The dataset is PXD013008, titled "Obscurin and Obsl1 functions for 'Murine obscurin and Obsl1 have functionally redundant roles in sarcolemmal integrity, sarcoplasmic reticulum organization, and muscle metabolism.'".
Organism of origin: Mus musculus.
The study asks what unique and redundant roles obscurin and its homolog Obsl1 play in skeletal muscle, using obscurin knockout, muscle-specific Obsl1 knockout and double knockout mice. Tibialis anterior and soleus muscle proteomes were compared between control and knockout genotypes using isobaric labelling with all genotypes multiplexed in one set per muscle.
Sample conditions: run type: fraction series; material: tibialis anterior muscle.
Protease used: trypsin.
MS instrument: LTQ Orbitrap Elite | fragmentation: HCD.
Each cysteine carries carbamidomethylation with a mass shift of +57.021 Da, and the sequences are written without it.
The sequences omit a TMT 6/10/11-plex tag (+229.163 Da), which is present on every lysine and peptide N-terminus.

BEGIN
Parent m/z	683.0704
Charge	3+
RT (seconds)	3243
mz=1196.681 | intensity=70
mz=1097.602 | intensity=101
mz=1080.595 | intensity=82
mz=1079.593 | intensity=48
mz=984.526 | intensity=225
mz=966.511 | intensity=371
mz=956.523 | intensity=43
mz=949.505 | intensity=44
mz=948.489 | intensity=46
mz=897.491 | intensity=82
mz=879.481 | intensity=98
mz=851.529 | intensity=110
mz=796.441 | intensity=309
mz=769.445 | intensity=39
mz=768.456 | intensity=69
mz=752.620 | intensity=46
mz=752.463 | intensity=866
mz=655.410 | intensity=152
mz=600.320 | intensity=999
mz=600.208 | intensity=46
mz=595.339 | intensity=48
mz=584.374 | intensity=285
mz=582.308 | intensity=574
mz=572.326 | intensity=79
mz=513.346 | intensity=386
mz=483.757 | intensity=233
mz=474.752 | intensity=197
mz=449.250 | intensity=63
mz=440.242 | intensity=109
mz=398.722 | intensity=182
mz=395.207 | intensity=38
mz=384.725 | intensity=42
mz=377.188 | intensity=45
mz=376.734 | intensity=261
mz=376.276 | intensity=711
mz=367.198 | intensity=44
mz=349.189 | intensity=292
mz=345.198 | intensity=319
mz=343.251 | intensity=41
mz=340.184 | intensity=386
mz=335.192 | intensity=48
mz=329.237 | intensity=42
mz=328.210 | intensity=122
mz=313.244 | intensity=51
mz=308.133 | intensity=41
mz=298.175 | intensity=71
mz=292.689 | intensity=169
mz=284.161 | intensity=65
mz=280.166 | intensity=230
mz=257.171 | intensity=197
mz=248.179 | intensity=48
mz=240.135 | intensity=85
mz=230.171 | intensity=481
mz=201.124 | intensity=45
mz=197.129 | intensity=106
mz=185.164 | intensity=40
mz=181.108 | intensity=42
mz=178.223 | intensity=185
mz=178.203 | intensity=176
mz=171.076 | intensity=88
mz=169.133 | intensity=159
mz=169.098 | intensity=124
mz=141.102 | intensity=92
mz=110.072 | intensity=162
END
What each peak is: 376.276 = y1 +K, 257.171 = y2²⁺ +H, 584.374 = y3 +A, 292.689 = y3²⁺, 655.410 = y4 +A, 328.210 = y4²⁺, 752.463 = y5 +P, 376.734 = y5²⁺, 851.529 = y6 +V, 345.198 = b1 +D, 600.320 = b4 +PAS, 796.441 = b6 +PV, 897.491 = b7 +T, 984.526 = b8 +S, 1097.602 = b9 +L, 1196.681 = b10 +V, 582.308 = b4-H2O, 879.481 = b7-H2O, 966.511 = b8-H2O, 1079.593 = b9-H2O, 572.326 = a4, 956.523 = a8, 141.102 = int. PA-CO, 169.098 = int. PA, 169.133 = int. PV-CO, 197.129 = int. PV, 201.124 = int. VT, 240.135 = int. PAA, 280.166 = int. PVT-H2O, 284.161 = int. SPV, 298.175 = int. PVT, 110.072 = imm. H, 230.171 = intact tag
Peptide: DPASPVTSLVVPAAHK
Probability correct: 99%
Lower-ranked matches: none in contention
Precursor mass error: +0.7 ppm
Matched intensity: 71%
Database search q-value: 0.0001
Protein match: Nascent polypeptide-associated complex subunit alpha, muscle-specific form (Naca, P70670)
Protein positions: 439-454
Species: Mus musculus
Neutral mass: 2046.189 Da